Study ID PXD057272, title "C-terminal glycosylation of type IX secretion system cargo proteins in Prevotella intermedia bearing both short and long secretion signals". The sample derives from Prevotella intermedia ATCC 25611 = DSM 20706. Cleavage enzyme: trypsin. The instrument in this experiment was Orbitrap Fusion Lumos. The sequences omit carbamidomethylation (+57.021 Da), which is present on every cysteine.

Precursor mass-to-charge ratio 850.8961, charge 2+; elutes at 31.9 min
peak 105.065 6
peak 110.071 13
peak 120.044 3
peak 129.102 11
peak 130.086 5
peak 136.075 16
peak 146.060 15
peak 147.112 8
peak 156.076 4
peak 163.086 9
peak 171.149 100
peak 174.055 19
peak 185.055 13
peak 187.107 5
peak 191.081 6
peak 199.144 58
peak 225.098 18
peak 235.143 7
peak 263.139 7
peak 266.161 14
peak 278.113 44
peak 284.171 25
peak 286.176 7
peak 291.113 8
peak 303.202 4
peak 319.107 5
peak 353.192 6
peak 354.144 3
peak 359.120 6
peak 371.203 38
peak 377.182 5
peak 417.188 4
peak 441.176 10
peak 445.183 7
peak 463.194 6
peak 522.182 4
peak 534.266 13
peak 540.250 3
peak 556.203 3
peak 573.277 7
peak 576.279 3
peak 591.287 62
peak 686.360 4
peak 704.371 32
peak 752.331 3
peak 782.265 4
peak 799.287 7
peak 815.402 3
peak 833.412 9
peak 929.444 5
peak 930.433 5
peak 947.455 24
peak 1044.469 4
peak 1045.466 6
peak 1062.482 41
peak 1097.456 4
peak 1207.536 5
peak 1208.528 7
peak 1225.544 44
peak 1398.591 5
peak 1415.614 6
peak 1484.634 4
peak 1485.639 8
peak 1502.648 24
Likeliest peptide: VVSW[Trp->Kynurenin]YDNEIGYSHK
Estimated confidence: highly likely, 90%
Modifications: oxidation to kynurenine on W4
Molecular formula: C77H109N19O25
Monoisotopic mass: 1699.7842 Da
Precursor error: -3.9 ppm
Bonds covered: 12 of 13
Measured neutral mass: 1699.778 Da
Fragment matches:
a2	171.149
y5	591.287
b2	199.144
y10	1225.544
internal-SW[Trp->Kynurenin]	278.113
y9	1062.482
y3	371.203
y6	704.371
y2	284.171
y12	1502.648
y8	947.455
internal-SH	225.098
Y immonium	136.075
y2-H2O	266.161
H immonium	110.071
y4	534.266
y1-H2O	129.102
internal-SW[Trp->Kynurenin]Y	441.176
y7	833.412
y1	147.112
y5-H2O	573.277
b3	286.176
y10-NH3	1208.528
internal-GYSH	445.183
internal-DNE	359.120
y9-NH3	1045.466
y11	1415.614
y3-H2O	353.192
y10-H2O	1207.536
internal-VSW[Trp->Kynurenin]	377.182
internal-VS	187.107
y11-NH3	1398.591
y8-NH3	930.433
y8-H2O	929.444
y1-NH3	130.086
internal-YDNE	522.182
y9-H2O	1044.469
y12-H2O	1484.634
y6-H2O	686.360
y7-H2O	815.402
internal-SW[Trp->Kynurenin]YD	556.203
internal-W[Trp->Kynurenin]Y	354.144